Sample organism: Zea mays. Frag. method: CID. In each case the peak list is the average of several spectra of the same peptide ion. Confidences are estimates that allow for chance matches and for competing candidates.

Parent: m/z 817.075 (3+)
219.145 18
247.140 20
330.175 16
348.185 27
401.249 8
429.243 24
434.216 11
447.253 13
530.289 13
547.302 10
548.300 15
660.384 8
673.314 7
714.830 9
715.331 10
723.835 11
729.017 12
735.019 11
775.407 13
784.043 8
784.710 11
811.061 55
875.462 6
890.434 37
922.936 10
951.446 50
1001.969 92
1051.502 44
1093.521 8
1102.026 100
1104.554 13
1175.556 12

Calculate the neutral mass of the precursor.
Applying (m/z − 1.00728) × 3 yields 2448.203 Da.

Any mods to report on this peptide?
No, nothing to report.

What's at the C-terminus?
The residue is lysine (K).

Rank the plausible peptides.
VFTVTGNRPDEETIDDLIETGK
P(correct): 99%
Other possibilities: none

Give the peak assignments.
219.145 = a2 | 247.140 = b2 | 330.175 = b3-H2O | 348.185 = b3 | 429.243 = b4-H2O | 434.216 = y4 | 447.253 = b4 | 530.289 = b5-H2O | 547.302 = y5 | 548.300 = b5 | 660.384 = y6 | 673.314 = b12++ | 714.830 = b13-H2O++ | 715.331 = b13-NH3++ | 723.835 = b13++ | 735.019 = y20+++ | 775.407 = y7 | 784.043 = y21+++ | 811.061 = p-H2O+++ | 875.462 = b8 | 890.434 = y8 | 922.936 = y16++ | 951.446 = y17++ | 1001.969 = y18++ | 1051.502 = y19++ | 1093.521 = y20-NH3++ | 1102.026 = y20++ | 1104.554 = y10 | 1175.556 = y21++